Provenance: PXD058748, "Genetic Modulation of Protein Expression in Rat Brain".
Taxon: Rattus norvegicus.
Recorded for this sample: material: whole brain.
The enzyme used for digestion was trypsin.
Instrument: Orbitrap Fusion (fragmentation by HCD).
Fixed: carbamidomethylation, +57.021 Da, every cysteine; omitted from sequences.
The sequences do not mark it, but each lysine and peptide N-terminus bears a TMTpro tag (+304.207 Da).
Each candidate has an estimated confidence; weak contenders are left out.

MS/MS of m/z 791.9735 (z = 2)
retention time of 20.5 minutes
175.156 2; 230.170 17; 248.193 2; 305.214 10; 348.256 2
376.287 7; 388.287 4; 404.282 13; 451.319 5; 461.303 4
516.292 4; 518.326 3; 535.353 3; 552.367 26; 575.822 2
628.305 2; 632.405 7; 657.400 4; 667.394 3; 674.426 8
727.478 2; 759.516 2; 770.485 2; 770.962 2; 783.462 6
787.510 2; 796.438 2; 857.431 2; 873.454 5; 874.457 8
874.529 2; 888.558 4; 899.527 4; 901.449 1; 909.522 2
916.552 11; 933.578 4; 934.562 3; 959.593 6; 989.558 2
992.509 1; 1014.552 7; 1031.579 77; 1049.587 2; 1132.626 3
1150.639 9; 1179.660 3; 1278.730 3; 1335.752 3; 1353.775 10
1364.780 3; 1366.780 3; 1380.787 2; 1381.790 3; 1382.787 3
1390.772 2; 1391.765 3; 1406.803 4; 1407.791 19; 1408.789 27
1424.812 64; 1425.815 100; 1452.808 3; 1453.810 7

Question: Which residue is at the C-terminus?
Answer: Lysine [K].

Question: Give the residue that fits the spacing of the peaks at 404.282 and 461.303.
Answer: The two peaks differ by 57.021; this matches glycine (G), residue mass 57.021.

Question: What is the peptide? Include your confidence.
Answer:
1. VGGRLEDTK: 0.99

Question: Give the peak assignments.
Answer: 451.319 = y_1, 552.367 = y_2, 667.394 = y_3, 796.438 = y_4, 909.522 = y_5, 1179.660 = y_8, 404.282 = b_1, 461.303 = b_2, 518.326 = b_3, 674.426 = b_4, 787.510 = b_5, 916.552 = b_6, 1031.579 = b_7, 516.292 = b_7(2+), 1132.626 = b_8, 657.400 = b_4-NH3, 770.485 = b_5-NH3, 899.527 = b_6-NH3, 1014.552 = b_7-NH3, 376.287 = a_1, 759.516 = a_5, 888.558 = a_6, 783.462 = prec-NH3(2+), 305.214 = cleaved tag